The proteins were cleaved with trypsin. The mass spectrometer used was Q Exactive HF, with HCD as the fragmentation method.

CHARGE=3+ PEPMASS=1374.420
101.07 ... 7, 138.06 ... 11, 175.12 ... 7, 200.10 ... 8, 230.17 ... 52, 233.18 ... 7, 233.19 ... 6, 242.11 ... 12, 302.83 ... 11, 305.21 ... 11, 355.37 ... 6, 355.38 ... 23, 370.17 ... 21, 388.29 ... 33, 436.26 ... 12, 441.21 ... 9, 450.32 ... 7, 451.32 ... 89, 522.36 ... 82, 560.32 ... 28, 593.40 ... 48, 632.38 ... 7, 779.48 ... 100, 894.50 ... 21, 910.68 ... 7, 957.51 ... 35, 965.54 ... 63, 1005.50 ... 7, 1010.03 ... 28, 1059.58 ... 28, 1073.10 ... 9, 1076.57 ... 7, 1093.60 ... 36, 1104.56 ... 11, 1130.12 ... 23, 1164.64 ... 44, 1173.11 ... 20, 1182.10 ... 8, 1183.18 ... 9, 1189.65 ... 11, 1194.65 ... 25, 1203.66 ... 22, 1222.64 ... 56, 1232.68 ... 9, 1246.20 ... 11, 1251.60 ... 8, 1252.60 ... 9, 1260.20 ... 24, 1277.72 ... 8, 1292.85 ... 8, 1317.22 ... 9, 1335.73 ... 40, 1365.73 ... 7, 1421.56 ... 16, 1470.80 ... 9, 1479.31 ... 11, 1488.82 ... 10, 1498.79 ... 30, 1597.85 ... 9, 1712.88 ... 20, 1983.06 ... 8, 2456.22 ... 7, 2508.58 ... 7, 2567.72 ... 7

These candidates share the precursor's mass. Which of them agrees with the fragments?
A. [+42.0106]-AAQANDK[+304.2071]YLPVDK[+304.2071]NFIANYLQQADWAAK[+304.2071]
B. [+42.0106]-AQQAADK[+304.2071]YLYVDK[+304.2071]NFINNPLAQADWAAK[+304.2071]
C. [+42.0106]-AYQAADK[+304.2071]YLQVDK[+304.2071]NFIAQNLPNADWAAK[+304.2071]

[+42.0106]-AQQAADK[+304.2071]YLYVDK[+304.2071]NFINNPLAQADWAAK[+304.2071], labeled B. The b and y ion matches total 7 for A, 25 for B and 13 for C.

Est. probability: 99%
Fragment annotation:
101.07  Imm-Q
200.10  internal QA
242.11  b2
305.21  intact tag
370.17  b3
441.21  b4
451.32  y1
522.36  y2
593.40  y3
779.48  y4
894.50  y5
965.54  y6
1059.58  b7
1073.10  b13 2+
1076.57  y7-NH3
1093.60  y7
1130.12  b14 2+
1164.64  y8
1194.65  b15-H2O 2+
1203.66  b15 2+
1222.64  b8
1260.20  b16 2+
1277.72  y9
1317.22  b17 2+
1335.73  b9
1365.73  b18-NH3 2+
1470.80  y11-H2O
1479.31  b20 2+
1488.82  y11
1498.79  b10
1597.85  b11
1712.88  b12